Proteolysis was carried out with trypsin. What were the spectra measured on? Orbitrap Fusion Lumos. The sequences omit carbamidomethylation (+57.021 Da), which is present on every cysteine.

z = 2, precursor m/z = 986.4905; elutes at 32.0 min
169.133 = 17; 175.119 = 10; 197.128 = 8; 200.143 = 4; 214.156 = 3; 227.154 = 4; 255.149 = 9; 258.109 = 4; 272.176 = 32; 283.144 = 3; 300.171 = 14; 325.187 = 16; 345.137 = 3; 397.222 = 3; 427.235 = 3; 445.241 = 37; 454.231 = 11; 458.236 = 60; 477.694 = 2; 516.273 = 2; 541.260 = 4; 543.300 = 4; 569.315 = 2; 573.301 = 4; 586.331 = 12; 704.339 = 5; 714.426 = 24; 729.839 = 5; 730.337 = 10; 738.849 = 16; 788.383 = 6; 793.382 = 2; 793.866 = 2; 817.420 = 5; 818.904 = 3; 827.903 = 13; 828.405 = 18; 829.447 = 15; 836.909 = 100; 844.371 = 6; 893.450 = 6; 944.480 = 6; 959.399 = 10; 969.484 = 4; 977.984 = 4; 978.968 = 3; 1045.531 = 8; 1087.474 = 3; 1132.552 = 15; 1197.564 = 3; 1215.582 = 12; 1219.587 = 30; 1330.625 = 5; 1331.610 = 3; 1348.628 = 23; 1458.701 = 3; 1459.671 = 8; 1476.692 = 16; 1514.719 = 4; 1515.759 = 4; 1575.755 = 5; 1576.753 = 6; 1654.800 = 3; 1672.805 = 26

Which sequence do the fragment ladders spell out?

The precursor is at m/z 986.4905, its charge is 2+, and its neutral mass is 1970.966 Da.

y ions, from the C-terminus, starting at water plus a proton (19.018):
y1 175.119: +156.101 = R
y(n) 458.236: +283.117 = possibly P + W (order not shown)
y(n) 586.331: +128.095 = K
y(n) 714.426: +128.095 = K
y(n) 829.447: +115.021 = D
y(n) 944.480: +115.033 = D
y(n) 1045.531: +101.051 = T
y(n) 1132.552: +87.021 = S
y(n) 1219.587: +87.035 = S
y(n) 1348.628: +129.041 = E
y(n) 1476.692: +128.064 = Q
y(n) 1575.755: +99.063 = V
y(n) 1672.805: +97.050 = P
Subtract the last y ion from the whole peptide (MH+): 299.17 = possibly L/I + W (order not shown)

The b ladder begins at 1.007 (a proton) and is read from the N-terminus:
b2 300.171: +299.164 = possibly L/I + W (order not shown)
b3 397.222: +97.051 = P

These steps get as far as [299.164]PVQESSTDDKK[283.117]R, leaving the gaps open.

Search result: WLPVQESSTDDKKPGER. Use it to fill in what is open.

- WL: calculated 299.163, observed 299.164
- PGE: calculated 283.117, observed 283.117
Calculated mass 1970.970 Da; observed 1970.966 Da.

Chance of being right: 99%
Ion assignments: y1 175.119, y4 458.236, y5 586.331, y6 714.426, y7 829.447, y8 944.480, y9 1045.531, y10 1132.552, y11 1219.587, y12 1348.628, y13 1476.692, y13 2+ 738.849, y14 1575.755, y14 2+ 788.383, y15 1672.805, y15 2+ 836.909, y16 2+ 893.450, b2 300.171, b3 397.222, y12-H2O 1330.625, y12-NH3 1331.610, y13-NH3 1459.671, y13-H2O 2+ 729.839, y13-NH3 2+ 730.337, y15-H2O 1654.800, y15-H2O 2+ 827.903, y15-NH3 2+ 828.405, a2 272.176, precursor-NH3 2+ 977.984, internal-PV-CO 169.133, internal-PV 197.128, internal-QE 258.109, internal-PVQ 325.187, internal-QES 345.137, internal-PVQE 454.231, internal-PVQES 541.260, y14 M+1 1576.753